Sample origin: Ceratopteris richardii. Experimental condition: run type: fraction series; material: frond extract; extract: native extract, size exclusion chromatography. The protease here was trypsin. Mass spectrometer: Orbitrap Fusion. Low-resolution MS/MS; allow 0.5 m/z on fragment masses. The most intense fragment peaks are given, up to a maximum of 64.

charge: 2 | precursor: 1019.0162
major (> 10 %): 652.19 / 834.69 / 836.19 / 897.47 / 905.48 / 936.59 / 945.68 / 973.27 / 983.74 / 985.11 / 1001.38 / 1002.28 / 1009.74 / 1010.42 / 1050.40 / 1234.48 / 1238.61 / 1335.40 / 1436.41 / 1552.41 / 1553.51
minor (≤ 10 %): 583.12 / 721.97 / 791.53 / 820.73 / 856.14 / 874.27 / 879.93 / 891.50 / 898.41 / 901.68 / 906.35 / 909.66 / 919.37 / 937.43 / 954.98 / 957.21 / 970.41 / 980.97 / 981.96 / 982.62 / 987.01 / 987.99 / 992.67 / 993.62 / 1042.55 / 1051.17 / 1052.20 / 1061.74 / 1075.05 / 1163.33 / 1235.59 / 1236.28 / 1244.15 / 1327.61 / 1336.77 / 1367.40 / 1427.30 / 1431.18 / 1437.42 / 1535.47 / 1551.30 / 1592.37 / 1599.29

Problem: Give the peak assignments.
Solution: [(652.19, "y6"), (936.59, "y9"), (1050.40, "y10"), (1163.33, "y11"), (1234.48, "y12"), (1335.40, "y13"), (1436.41, "y14"), (897.47, "y17++"), (874.27, "b8"), (919.37, "y9-NH3"), (583.12, "b5-H2O"), (856.14, "b8-H2O"), (970.41, "b9-NH3"), (1367.40, "b13-H2O"), (1009.74, "precursor-H2O++"), (937.43, "y9 isotope"), (1235.59, "y12 isotope"), (1437.42, "y14 isotope")]

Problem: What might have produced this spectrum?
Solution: ENNKDTTALNGNITFSVAK
Confidence: 99%
Alternatives: -